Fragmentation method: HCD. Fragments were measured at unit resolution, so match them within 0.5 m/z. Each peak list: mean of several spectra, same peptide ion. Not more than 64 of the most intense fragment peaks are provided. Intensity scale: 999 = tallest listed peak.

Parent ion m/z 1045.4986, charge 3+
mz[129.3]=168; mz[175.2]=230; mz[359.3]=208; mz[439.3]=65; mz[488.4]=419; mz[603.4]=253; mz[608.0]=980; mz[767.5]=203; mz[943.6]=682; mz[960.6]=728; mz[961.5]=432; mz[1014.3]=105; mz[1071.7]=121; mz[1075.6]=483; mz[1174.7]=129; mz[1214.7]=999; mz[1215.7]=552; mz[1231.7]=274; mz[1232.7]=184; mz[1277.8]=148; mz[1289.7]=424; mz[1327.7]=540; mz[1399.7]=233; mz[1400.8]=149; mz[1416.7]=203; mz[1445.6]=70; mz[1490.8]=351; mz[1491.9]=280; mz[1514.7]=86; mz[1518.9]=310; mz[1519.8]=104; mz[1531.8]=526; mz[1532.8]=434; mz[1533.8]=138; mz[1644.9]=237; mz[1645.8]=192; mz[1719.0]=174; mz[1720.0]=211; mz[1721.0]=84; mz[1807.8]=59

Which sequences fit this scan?
RPFGDAALDGVDLYIDQGGVDGHYDELAR
Chance of being right: 99%

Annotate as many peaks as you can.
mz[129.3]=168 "a1"; mz[175.2]=230 "y1"; mz[359.3]=208 "y3"; mz[439.3]=65 "unassigned"; mz[488.4]=419 "y4"; mz[603.4]=253 "y5"; mz[608.0]=980 "b12++"; mz[767.5]=203 "unassigned"; mz[943.6]=682 "b9"; mz[960.6]=728 "y8"; mz[961.5]=432 "y8 isotope"; mz[1014.3]=105 "unassigned"; mz[1071.7]=121 "a11"; mz[1075.6]=483 "y9"; mz[1174.7]=129 "y10"; mz[1214.7]=999 "b12"; mz[1215.7]=552 "b12 isotope"; mz[1231.7]=274 "y11"; mz[1232.7]=184 "y11 isotope"; mz[1277.8]=148 "unassigned"; mz[1289.7]=424 "unassigned"; mz[1327.7]=540 "b13"; mz[1399.7]=233 "y13-NH3"; mz[1400.8]=149 "y13-NH3 isotope"; mz[1416.7]=203 "y13"; mz[1445.6]=70 "b27++"; mz[1490.8]=351 "b14"; mz[1491.9]=280 "b14 isotope"; mz[1514.7]=86 "y14-NH3"; mz[1518.9]=310 "unassigned"; mz[1519.8]=104 "unassigned"; mz[1531.8]=526 "y14"; mz[1532.8]=434 "y14 isotope"; mz[1533.8]=138 "unassigned"; mz[1644.9]=237 "y15"; mz[1645.8]=192 "y15 isotope"; mz[1719.0]=174 "b16"; mz[1720.0]=211 "b16 isotope"; mz[1721.0]=84 "unassigned"; mz[1807.8]=59 "y16"

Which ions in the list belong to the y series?
y1, y3, y4, y5, y8, y9, y10, y11, y13, y14, y15 and y16.

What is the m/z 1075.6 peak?
Assignment for m/z 1075.6: y9, i.e. the last 9 residues (DGHYDELAR), charge 1+.